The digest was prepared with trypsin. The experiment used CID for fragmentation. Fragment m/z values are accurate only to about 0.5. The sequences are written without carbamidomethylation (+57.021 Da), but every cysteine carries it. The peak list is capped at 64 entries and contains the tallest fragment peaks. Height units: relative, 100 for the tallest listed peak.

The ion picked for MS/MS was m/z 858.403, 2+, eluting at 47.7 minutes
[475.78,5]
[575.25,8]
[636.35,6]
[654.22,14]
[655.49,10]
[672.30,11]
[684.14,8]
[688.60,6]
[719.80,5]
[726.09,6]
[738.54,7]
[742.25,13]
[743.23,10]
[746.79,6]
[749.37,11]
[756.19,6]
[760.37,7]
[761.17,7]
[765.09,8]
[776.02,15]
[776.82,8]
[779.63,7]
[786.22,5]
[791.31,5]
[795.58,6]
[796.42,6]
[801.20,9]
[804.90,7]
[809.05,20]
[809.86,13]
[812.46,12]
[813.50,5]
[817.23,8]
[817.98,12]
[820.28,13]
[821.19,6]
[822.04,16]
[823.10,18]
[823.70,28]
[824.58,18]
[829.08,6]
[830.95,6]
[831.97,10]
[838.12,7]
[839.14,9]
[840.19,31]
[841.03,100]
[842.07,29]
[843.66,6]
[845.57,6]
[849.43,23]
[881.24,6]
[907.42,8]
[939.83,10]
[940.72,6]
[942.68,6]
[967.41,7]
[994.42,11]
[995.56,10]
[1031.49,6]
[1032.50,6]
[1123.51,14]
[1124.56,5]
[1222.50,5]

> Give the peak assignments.
| m/z | ion |
|---|---|
| 749.37 | y7 |
| 820.28 | y8 |
| 907.42 | y9 |
| 994.42 | y10 |
| 1123.51 | y11 |
| 1222.50 | y12 |
| 823.10 | y16++ |
| 967.41 | b10 |
| 791.31 | b8-H2O |
| 849.43 | precursor-H2O++ |
| 821.19 | y8 iso1 |
| 1124.56 | y11 iso1 |

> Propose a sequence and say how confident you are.
ASGYDVESSASSDSILK (near certain, 99%)

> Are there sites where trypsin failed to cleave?
No missed cleavages.

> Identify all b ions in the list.
b10.

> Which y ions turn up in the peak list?
y7, y8, y9, y10, y11, y12 and y16.

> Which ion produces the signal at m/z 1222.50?
It is y12 at m/z 1222.50: the last 12 residues (VESSASSDSILK), charge 1+.